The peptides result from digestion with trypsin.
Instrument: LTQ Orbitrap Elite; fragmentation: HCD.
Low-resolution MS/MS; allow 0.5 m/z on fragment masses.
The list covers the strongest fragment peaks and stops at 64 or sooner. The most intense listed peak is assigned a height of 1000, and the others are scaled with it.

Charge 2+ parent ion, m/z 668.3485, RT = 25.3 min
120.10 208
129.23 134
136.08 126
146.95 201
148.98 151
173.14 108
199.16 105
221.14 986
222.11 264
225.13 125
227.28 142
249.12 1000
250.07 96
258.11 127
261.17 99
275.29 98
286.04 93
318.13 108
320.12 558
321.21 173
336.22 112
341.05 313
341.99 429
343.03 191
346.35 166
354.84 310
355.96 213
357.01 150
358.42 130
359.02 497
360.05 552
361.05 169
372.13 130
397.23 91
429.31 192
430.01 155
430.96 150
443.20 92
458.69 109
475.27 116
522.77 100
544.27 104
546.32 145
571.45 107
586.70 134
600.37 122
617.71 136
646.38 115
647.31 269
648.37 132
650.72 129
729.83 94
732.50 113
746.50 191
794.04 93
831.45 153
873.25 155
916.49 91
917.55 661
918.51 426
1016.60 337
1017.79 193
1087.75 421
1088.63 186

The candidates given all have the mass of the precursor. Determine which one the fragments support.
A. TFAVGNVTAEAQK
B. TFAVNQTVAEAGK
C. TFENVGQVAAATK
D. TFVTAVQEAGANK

Option: A; peptide: TFAVGNVTAEAQK. Matches (b and y ions) = 15 for A, 10 for B, 8 for C and 7 for D.

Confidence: 0.99
Fragment annotation:
* 120.10 = Imm-F
* 129.23 = y(1)-H2O
* 146.95 = y(1)
* 221.14 = a(2)
* 249.12 = b(2)
* 258.11 = y(2)-NH3
* 275.29 = y(2)
* 320.12 = b(3)
* 346.35 = y(3)
* 475.27 = y(4)
* 546.32 = y(5)
* 647.31 = y(6)
* 648.37 = y(6)+i
* 746.50 = y(7)
* 917.55 = y(9)
* 918.51 = y(9)+i
* 1016.60 = y(10)
* 1017.79 = y(10)+i
* 1087.75 = y(11)
* 1088.63 = y(11)+i